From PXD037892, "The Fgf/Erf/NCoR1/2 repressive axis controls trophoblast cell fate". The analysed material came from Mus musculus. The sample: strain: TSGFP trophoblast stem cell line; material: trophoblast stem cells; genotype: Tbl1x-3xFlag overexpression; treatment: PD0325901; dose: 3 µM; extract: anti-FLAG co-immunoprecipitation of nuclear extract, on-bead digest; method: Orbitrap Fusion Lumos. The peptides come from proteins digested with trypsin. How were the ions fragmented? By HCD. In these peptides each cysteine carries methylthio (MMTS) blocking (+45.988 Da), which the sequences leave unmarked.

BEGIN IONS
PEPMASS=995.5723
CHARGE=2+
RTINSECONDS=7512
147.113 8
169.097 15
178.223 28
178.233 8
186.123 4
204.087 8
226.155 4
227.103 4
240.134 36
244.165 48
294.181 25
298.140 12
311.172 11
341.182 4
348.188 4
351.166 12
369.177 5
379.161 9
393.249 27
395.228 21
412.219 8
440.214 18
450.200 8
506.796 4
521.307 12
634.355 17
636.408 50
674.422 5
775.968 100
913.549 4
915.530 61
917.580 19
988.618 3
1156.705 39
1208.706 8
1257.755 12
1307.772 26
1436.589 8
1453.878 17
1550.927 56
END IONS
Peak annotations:
y1: 147.113
y2: 244.165
y6: 636.408
y9: 917.580
y10: 988.618
y12: 1156.705
y13: 1257.755
y15: 1453.878
y16: 1550.927
y16++: 775.968
b3: 298.140
b4: 369.177
b5: 440.214
y2-H2O: 226.155
b4-H2O: 351.166
a4: 341.182
a5: 412.219
internal PA: 169.097
internal EP: 227.103
internal PAA: 240.134
internal PPV: 294.181
internal AAPA: 311.172
internal PPVV: 393.249
internal PPVT: 395.228
internal PAAPAL: 521.307
Candidate sequences: {"AEPAAPPVTPAAPALPPVVPK": "near certain"}
Mods: none
Formula: C94H152N22O25
Calculated monoisotopic mass: 1989.1299 Da
Mass error: +0.1 ppm
Share of listed intensity explained: 74%
Backbone bonds with an ion: 11 of 20
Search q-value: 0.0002
From protein: Protein PRRC2A (Prrc2a, Q7TSC1)
Measured neutral mass: 1989.130 Da
Order taken from the database: A1-P3, P7-V8, P10-A11, P13-L15, P16-V19